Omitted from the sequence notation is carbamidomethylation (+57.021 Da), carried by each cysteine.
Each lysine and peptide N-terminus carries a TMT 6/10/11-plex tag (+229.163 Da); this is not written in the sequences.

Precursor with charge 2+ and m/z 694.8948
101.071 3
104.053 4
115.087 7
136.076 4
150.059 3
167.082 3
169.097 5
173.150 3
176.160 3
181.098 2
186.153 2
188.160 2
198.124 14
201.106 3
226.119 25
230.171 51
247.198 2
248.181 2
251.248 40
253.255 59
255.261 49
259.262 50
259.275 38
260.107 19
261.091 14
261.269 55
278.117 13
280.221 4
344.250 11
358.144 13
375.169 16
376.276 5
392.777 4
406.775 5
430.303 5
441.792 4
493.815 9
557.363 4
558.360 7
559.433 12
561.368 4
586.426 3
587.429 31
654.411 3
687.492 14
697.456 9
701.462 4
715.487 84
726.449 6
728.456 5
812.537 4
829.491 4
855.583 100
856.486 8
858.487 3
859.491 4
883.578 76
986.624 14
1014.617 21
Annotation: 150.059 y1+ +M, 278.117 y2+ +Q, 375.169 y3+ +P, 587.429 b1+ +K, 715.487 b2+ +Q, 812.537 b3+ +P, 883.578 b4+ +A, 1014.617 b5+ +M, 260.107 y2-H2O+, 261.091 y2-NH3+, 358.144 y3-NH3+, 559.433 a1+, 687.492 a2+, 855.583 a4+, 986.624 a5+, 101.071 Q immonium, 104.053 M immonium, 230.171 intact tag
Leading candidate: KQPAMPQM
Certainty: 99%
Modified residues: only the fixed ones; Precursor mass error: +2.1 ppm; Backbone bonds with an ion: 7 of 7; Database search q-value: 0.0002; Protein: Golgi integral membrane protein 4 (MGAL_10B053528, A0A8B6G398); Location: 536-543; Protein's organism: Mytilus galloprovincialis; Precursor neutral mass: 1387.775 Da; Order not fixed by the main ion series: none

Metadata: The sample was sourced from Mytilus galloprovincialis. Conditions of this sample: material: oocytes; multiplexed conditions: seawater control, DMSO 1.5 M, ethylene glycol 1.5 M, each cryoprotectant with flash freezing or monitored slow freezing; fraction: 6. Enzymatic digestion was performed using trypsin. The instrument in this experiment was LTQ Orbitrap Elite.